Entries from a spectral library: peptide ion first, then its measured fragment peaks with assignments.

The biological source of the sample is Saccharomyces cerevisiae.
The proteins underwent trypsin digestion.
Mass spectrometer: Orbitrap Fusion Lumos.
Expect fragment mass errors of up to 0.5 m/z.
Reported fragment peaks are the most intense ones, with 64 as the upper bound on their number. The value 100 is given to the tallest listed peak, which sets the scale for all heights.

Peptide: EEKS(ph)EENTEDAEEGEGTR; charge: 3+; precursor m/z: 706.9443
129.24 : 51 | 203.06 : 18 | 244.08 : 30 | 260.14 : 19 | 298.13 : 23 | 333.18 : 27 = y3 | 393.62 : 17 | 399.11 : 23 |
405.84 : 20 | 421.26 : 27 | 429.27 : 24 | 456.01 : 28 | 462.18 : 20 = y4 | 465.24 : 20 = b8-H3PO4++ | 466.58 : 18 | 481.16 : 23 |
496.16 : 22 | 505.44 : 30 | 506.83 : 41 | 513.75 : 22 | 516.51 : 44 | 519.51 : 94 = y5 | 520.34 : 20 = y5 iso1 | 532.71 : 22 |
537.26 : 27 = b4-NH3 | 539.65 : 47 | 546.69 : 25 = y10++ | 551.31 : 21 | 556.40 : 32 | 558.12 : 22 | 561.91 : 20 | 563.35 : 31 |
567.62 : 22 | 569.87 : 18 = b9-H2O++ | 583.17 : 18 | 585.94 : 31 | 587.20 : 20 | 592.89 : 20 | 593.80 : 31 | 597.16 : 19 |
607.94 : 23 | 610.22 : 43 | 627.99 : 18 | 630.94 : 28 | 633.12 : 22 | 635.00 : 29 | 636.19 : 20 | 640.79 : 21 |
642.51 : 25 | 648.42 : 87 = y6 | 650.75 : 17 | 657.37 : 100 | 665.17 : 25 | 667.40 : 28 | 669.80 : 27 | 670.58 : 18 |
677.33 : 19 | 777.55 : 34 = y7 | 813.68 : 22 | 848.45 : 28 = y8 | 855.99 : 18 | 882.21 : 18 = y16-H3PO4++ | 963.49 : 52 = y9 | 1054.56 : 27
Estimated confidence: 0.95

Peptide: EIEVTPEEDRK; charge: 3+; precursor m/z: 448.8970
129.15 : 14 = y1-H2O | 130.11 : 6 | 147.16 : 6 = y1 | 149.10 : 9 | 151.04 : 6 | 173.19 : 7 | 175.18 : 10 | 183.07 : 11 |
192.18 : 6 | 197.13 : 45 | 199.17 : 11 | 201.14 : 20 | 215.19 : 20 = a2 | 225.08 : 11 | 226.15 : 6 | 227.29 : 10 |
229.07 : 6 | 243.14 : 6 = b2 | 285.82 : 8 | 303.45 : 16 | 312.17 : 6 | 319.07 : 6 | 323.17 : 11 | 329.94 : 6 |
338.45 : 5 | 343.02 : 9 | 343.96 : 12 | 345.01 : 8 | 350.57 : 14 | 351.32 : 6 | 359.07 : 7 | 360.14 : 9 |
361.07 : 9 | 362.03 : 13 | 363.15 : 12 | 363.96 : 6 | 375.43 : 6 | 377.00 : 8 | 378.03 : 10 | 378.74 : 6 |
383.04 : 7 | 384.11 : 12 | 387.43 : 66 = y6++ | 391.08 : 14 | 391.87 : 6 | 399.44 : 100 = b7++ | 400.33 : 20 | 401.21 : 6 |
412.73 : 16 | 418.33 : 9 = y3 | 419.22 : 11 | 420.65 : 8 | 430.96 : 18 | 437.89 : 15 = y7++ | 547.31 : 18 = y4 | 548.21 : 13 |
572.32 : 7 = b5 | 645.29 : 14 | 669.42 : 12 = b6 | 676.31 : 21 = y5 | 677.13 : 8 = y5 iso1 | 686.36 : 7 | 773.42 : 29 = y6 | 774.38 : 15 = y6 iso1
Estimated confidence: 0.99

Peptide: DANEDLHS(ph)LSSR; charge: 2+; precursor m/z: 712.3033
129.03 : 17 | 141.14 : 10 | 159.13 : 49 = a2 | 175.19 : 21 = y1 | 186.34 : 10 | 187.13 : 32 = b2 | 226.13 : 16 | 229.03 : 10 |
244.15 : 26 = y2-H2O | 245.11 : 14 | 262.23 : 22 = y2 | 301.04 : 22 = b3 | 302.11 : 13 | 334.80 : 19 | 341.20 : 10 | 343.41 : 10 |
349.18 : 28 = y3 | 359.20 : 18 | 383.74 : 17 = y6++ | 391.35 : 16 | 413.15 : 11 = b4-NH3 | 423.17 : 9 | 430.23 : 23 = b4 | 431.18 : 12 |
440.12 : 13 | 441.11 : 11 | 448.76 : 15 | 462.21 : 24 = y4 | 504.45 : 18 | 514.19 : 10 | 528.13 : 13 = b5-NH3 | 531.24 : 57 = y5-H3PO4 |
532.27 : 20 = y5-H3PO4 iso1 | 533.18 : 10 | 545.09 : 22 = b5 | 549.33 : 17 | 553.37 : 20 | 562.33 : 14 = y9++ | 570.45 : 34 = y10-H3PO4++ | 579.08 : 14 |
605.85 : 12 | 606.53 : 9 | 610.95 : 25 | 615.24 : 16 | 619.55 : 15 = y10++ | 620.56 : 10 | 623.28 : 10 | 629.27 : 16 = y5 |
645.71 : 13 | 654.12 : 12 | 655.03 : 30 = y11++ | 663.31 : 48 = precursor-H3PO4++ | 664.20 : 21 | 668.37 : 100 = y6-H3PO4 | 669.41 : 39 = y6-H3PO4 iso1 | 686.37 : 12 |
703.65 : 9 = precursor-H2O++ | 781.39 : 46 = y7-H3PO4 | 782.48 : 20 = y7-H3PO4 iso1 | 804.52 : 9 | 896.43 : 34 = y8-H3PO4 | 897.44 : 22 = y8-H3PO4 iso1 | 914.54 : 10 | 1025.60 : 19 = y9-H3PO4
Estimated confidence: 0.95

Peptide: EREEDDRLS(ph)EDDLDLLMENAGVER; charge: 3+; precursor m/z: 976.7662
129.17 : 5 | 175.16 : 10 = y1 | 269.12 : 5 = b2-NH3 | 286.27 : 8 = b2 | 371.36 : 5 | 441.42 : 5 | 456.72 : 5 | 465.37 : 7 |
556.66 : 12 = b9-H3PO4++ | 641.16 : 5 | 645.34 : 10 = y6 | 659.44 : 18 = b5 | 663.07 : 6 | 670.07 : 5 | 670.93 : 6 | 678.98 : 20 = b11-H3PO4++ |
687.79 : 5 | 698.01 : 6 | 727.42 : 7 | 736.45 : 23 = b12-H3PO4++ | 745.39 : 7 | 774.26 : 13 = b6 or y7 | 775.38 : 7 | 789.45 : 5 |
793.00 : 9 = b13-H3PO4++ | 813.04 : 5 | 831.18 : 7 | 833.55 : 6 | 842.09 : 17 = b13++ | 850.68 : 22 = b14-H3PO4++ | 853.47 : 7 | 854.43 : 10 |
855.37 : 7 | 890.74 : 8 | 896.16 : 7 | 897.28 : 5 | 899.72 : 8 = b14++ | 901.70 : 7 | 905.32 : 16 = y8 | 906.51 : 8 = y8 iso1 |
907.63 : 7 | 938.50 : 31 | 939.44 : 5 | 944.50 : 100 = precursor-H3PO4+++ | 945.28 : 13 | 950.33 : 12 | 951.13 : 7 | 954.79 : 7 |
963.49 : 8 = b16-H3PO4++ | 1004.01 : 5 | 1018.54 : 14 = y9 | 1019.56 : 8 = y9 iso1 | 1029.57 : 10 | 1060.69 : 10 | 1086.46 : 9 = y19-H3PO4++ | 1087.15 : 7 |
1131.73 : 13 = y10 | 1132.62 : 11 = y10 iso1 | 1133.53 : 5 | 1136.31 : 8 | 1246.68 : 5 = y11 | 1359.79 : 11 = y12 | 1360.60 : 7 = y12 iso1 | 1361.73 : 5
Estimated confidence: 0.99